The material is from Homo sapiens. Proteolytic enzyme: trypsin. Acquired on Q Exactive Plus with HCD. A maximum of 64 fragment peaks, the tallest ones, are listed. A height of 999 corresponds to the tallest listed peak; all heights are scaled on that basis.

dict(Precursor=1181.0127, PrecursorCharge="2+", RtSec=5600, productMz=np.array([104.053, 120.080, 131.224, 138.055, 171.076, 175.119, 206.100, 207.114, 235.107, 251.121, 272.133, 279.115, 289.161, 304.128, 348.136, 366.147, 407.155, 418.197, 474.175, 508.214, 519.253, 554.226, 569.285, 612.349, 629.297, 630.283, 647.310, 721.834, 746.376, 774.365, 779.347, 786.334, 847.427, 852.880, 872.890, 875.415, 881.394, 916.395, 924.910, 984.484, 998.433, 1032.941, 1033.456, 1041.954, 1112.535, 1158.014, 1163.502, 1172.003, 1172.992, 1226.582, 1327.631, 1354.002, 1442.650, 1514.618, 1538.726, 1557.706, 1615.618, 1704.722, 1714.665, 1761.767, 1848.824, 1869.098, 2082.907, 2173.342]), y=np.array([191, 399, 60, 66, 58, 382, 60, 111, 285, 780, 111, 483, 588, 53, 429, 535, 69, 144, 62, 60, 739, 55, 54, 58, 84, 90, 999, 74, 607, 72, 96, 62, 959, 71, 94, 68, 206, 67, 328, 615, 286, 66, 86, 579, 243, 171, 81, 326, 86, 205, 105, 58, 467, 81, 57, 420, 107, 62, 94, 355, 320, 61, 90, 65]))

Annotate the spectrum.
y1 = 175.119; y2 = 289.161; y3 = 418.197; y4 = 519.253; y5 = 647.310; y6 = 746.376; y7 = 847.427; y8 = 984.484; y9 = 1112.535; y10 = 1226.582; y11 = 1327.631; y12 = 1442.650; y12++ = 721.834; y13 = 1557.706; y13++ = 779.347; y14++ = 852.880; y15 = 1761.767; y15++ = 881.394; y16 = 1848.824; y16++ = 924.910; y17++ = 998.433; y18 = 2082.907; y18++ = 1041.954; b2 = 279.115; b3 = 366.147; b13 = 1514.618; b14 = 1615.618; y2-NH3 = 272.133; y5-H2O = 629.297; y5-NH3 = 630.283; y15-NH3++ = 872.890; y16-NH3++ = 916.395; y18-H2O++ = 1032.941; y18-NH3++ = 1033.456; b3-H2O = 348.136; b7-H2O = 786.334; a2 = 251.121; p-H2O++ = 1172.003; int. FS-CO = 207.114; int. FS = 235.107; int. SGFD = 407.155; imm. M = 104.053; imm. F = 120.080

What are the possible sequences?
MFSFSGFDS[Formyl]TNQHTVQTENR, very likely, 85%; alternatively MFSFSGFDST[Formyl]NQHTVQTENR, long shot, 5%

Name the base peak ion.
The peak at m/z 647.310 is y5: the last 5 residues (QTENR), charge 1+.

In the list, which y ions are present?
y1, y2, y3, y4, y5, y6, y7, y8, y9, y10, y11, y12, y13, y14, y15, y16, y17 and y18.

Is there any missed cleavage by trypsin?
The peptide contains none.